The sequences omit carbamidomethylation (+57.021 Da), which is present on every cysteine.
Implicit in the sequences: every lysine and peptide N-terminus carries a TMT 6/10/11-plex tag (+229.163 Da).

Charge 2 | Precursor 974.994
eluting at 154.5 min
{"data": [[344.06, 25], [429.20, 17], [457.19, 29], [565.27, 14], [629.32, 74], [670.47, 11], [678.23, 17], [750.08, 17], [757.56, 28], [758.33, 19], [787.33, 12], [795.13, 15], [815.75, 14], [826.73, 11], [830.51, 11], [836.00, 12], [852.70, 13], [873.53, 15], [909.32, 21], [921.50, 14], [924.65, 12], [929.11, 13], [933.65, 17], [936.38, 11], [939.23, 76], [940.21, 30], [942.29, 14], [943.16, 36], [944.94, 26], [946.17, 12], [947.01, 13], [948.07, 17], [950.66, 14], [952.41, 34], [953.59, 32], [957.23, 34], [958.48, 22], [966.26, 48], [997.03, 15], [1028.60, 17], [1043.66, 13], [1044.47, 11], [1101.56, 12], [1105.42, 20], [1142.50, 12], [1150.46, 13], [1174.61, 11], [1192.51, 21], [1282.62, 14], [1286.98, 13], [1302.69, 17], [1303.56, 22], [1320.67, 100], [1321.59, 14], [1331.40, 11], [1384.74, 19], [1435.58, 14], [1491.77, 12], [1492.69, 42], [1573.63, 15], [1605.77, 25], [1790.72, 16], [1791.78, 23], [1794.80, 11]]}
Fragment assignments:
y(4): 565.27
y(5) +L: 678.23
y(7) +NE: 921.50
y(9) +AI: 1105.42
y(10) +S: 1192.51
y(11) +Q: 1320.67
y(12) +D: 1435.58
y(13) +G: 1492.69
y(14) +I: 1605.77
b(1) +N: 344.06
b(2) +I: 457.19
b(4) +GD: 629.32
b(8): 1028.60
b(9) +N: 1142.50
b(11) +EL: 1384.74
y(11)-NH3: 1303.56
a(2): 429.20
precursor-H2O^2+: 966.26
y(11) M+1: 1321.59
ID: NIGDQSAINELMQMR
Confidence in the match: 0.99
Next best: nothing close
Monoisotopic mass: 1947.9709 Da | Share of listed intensity explained: 40% | From protein: Signal recognition particle subunit SRP68 (SRP68, Q9UHB9) | Species: Homo sapiens | Observed mass: 1947.973 Da

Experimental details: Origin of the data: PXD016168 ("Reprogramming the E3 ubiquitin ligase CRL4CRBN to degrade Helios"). Sample organism: Homo sapiens. Enzyme used for proteolysis: trypsin. MS2 spectra: CID, acquired on Orbitrap Fusion Lumos. MS2 resolution: low (0.5 m/z tolerance).